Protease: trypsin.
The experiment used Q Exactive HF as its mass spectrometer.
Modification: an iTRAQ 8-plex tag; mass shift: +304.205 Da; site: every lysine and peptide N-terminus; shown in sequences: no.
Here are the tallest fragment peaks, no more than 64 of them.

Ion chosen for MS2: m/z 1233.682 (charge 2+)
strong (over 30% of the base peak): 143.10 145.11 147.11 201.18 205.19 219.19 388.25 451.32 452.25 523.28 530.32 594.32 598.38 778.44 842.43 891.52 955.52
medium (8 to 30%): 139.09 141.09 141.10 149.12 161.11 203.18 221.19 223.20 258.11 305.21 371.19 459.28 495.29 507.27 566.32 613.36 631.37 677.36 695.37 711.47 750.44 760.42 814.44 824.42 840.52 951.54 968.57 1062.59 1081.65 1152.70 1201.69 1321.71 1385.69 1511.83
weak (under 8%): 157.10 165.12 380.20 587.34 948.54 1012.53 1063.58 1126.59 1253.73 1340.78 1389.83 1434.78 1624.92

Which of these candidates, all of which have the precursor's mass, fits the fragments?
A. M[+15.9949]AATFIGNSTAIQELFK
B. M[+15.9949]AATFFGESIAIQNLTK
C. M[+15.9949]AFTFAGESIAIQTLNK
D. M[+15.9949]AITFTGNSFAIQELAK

Option: A; peptide: M[+15.9949]AATFIGNSTAIQELFK.

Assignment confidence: near certain
Assignments: 258.11 internal QE, 305.21 intact tag, 371.19 internal IQE, 451.32 y1, 452.25 b1, 459.28 b2-CH4SO, 495.29 a2, 523.28 b2, 530.32 b3-CH4SO, 566.32 a3, 594.32 b3, 598.38 y2, 631.37 b4-CH4SO, 677.36 b4-H2O, 695.37 b4, 711.47 y3, 778.44 b5-CH4SO, 814.44 a5, 824.42 b5-H2O, 840.52 y4, 842.43 b5, 891.52 b6-CH4SO, 948.54 b7-CH4SO, 951.54 y5-NH3, 955.52 b6, 968.57 y5, 1012.53 b7, 1062.59 b8-CH4SO, 1081.65 y6, 1126.59 b8, 1152.70 y7, 1253.73 y8, 1340.78 y9, 1385.69 b11, 1434.78 b12-CH4SO, 1511.83 y11, 1624.92 y12